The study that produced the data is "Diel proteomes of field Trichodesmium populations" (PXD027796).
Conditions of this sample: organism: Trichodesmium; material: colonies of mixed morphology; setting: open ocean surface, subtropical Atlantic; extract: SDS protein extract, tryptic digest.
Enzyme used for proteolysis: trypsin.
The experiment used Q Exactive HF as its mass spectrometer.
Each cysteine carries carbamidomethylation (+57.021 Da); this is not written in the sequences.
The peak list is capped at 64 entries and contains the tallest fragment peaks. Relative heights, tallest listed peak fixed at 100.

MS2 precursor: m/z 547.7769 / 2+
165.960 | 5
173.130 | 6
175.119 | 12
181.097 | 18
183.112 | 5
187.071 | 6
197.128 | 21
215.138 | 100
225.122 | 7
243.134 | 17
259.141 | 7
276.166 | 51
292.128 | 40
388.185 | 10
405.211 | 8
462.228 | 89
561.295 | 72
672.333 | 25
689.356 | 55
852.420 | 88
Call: EIYQVGETR
Chance of being right: 0.99
Formula: C47H75N13O17
Calculated mass: 1093.5404 Da
Precursor error: -1.0 ppm
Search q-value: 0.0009
Measured neutral mass: 1093.539 Da
Interpreted peaks: 175.12 -> y1 +R, 276.17 -> y2 +T, 405.21 -> y3 +E, 462.23 -> y4 +G, 561.30 -> y5 +V, 689.36 -> y6 +Q, 852.42 -> y7 +Y, 243.13 -> b2 +EI, 259.14 -> y2-17, 225.12 -> b2-18, 388.19 -> b3-18, 672.33 -> b6-18, 215.14 -> a2, 187.07 -> int. GE, 292.13 -> int. YQ